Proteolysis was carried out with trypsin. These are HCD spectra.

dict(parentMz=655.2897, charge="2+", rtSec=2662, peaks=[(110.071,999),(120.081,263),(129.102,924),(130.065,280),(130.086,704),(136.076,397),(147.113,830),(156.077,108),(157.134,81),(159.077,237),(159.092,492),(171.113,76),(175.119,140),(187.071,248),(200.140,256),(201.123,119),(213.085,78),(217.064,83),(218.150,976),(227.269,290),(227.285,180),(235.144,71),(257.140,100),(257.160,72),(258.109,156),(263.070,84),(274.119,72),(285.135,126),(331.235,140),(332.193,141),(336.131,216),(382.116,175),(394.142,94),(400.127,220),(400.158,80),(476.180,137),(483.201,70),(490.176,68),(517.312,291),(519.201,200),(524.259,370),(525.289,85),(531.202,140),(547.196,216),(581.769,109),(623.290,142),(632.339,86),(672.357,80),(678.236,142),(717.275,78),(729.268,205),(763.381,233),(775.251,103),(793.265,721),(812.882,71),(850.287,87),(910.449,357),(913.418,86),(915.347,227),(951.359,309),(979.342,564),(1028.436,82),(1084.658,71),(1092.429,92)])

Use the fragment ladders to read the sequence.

With a charge of 2+, the precursor at m/z 655.2897 amounts to 1308.565 Da as a neutral molecule.

Beginning at water plus a proton (19.018), read the y ions from the C-terminus:
y1 147.113: +128.095 = K
y2 218.150: +71.037 = A
y3 331.235: +113.085 = L/I
y4 517.312: +186.077 = W
y5 632.339: +115.027 = D
y6 763.381: +131.042 = M
y7 910.449: +147.068 = F
Mass difference, last y ion to MH+: 399.12 = an unresolved gap

In the b series, reading runs from the N-terminus and begins at a proton (1.007):
b2 263.070: +262.063 = possibly D + M(+15.99), or M + M
b3 400.127: +137.057 = H
b4 547.196: +147.069 = F
b5 678.236: +131.040 = M
b6 793.265: +115.029 = D
b7 979.342: +186.077 = W
b8 1092.429: +113.087 = L/I
Mass difference, last b ion to MH+ minus H2O: 199.13 = possibly A + K

So far the sequence reads <gap 262.063>HFMDWLAK, with masses in place of the unread parts. L stands for leucine or isoleucine, which have the same mass.

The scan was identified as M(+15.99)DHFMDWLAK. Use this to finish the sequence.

262.063 Da is M(+15.99)D, whose residues add up to 262.062.
Peptide mass: 1308.563 Da (calculated).

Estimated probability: 99%
Peak identities: 147.11 (y1), 218.15 (y2), 331.24 (y3), 517.31 (y4), 632.34 (y5), 763.38 (y6), 910.45 (y7), 524.26 (y8 2+), 581.77 (y9 2+), 263.07 (b2), 400.13 (b3), 547.20 (b4), 678.24 (b5), 793.27 (b6), 979.34 (b7), 490.18 (b7 2+), 1092.43 (b8), 129.10 (y1-H2O), 130.09 (y1-NH3), 200.14 (y2-H2O), 201.12 (y2-NH3), 336.13 (b3-CH4SO), 382.12 (b3-H2O), 483.20 (b4-CH4SO), 729.27 (b6-CH4SO), 775.25 (b6-H2O), 915.35 (b7-CH4SO), 1028.44 (b8-CH4SO), 519.20 (a4), 623.29 (precursor-CH4SO 2+), 257.14 (HF-CO internal), 285.14 (HF internal), 394.14 (FMD internal), 531.20 (DHFM internal), 110.07 (immonium H), 120.08 (immonium F), 159.09 (immonium W)